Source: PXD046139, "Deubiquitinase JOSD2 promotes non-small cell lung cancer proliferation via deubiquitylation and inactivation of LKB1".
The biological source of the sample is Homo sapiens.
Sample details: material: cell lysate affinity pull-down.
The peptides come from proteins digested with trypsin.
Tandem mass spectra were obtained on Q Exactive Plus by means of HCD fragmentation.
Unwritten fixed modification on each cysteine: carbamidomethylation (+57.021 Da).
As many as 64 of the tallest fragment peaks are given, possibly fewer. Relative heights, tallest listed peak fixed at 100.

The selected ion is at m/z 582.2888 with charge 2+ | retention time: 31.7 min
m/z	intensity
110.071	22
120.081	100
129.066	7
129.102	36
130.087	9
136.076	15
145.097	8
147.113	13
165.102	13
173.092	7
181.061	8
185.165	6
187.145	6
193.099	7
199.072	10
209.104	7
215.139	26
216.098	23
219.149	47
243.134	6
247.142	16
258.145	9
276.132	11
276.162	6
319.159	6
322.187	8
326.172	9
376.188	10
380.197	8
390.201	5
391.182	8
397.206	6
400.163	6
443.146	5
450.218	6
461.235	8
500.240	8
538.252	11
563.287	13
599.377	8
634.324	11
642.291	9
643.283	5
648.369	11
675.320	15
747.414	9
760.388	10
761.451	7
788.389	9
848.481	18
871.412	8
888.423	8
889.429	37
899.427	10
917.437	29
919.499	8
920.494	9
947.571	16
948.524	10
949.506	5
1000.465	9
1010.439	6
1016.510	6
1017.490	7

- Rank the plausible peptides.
  FVEIHFN[Deamidated]EK - secure, 98%

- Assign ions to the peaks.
  imm. H (110.071) | imm. F (120.081) | y1-H2O (129.102) | y1-NH3 (130.087) | y1 (147.113) | int(EI-CO) (215.139) | a2 (219.149) | int(EI) (243.134) | b2 (247.142) | y2-H2O (258.145) | b3 (376.188) | y3 (391.182) | int(HFN[Deamidated]) (400.163) | y7-H2O²⁺ (450.218) | b8-H2O²⁺ (500.240) | y4 (538.252) | y5 (675.320) | y6 (788.389) | b7-NH3 (871.412) | b7 (888.423) | y7-H2O (899.427) | y7 (917.437) | y8 (1016.510)

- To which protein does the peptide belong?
  Unconventional myosin-VI (MYO6, Q9UM54), residues 209 to 217.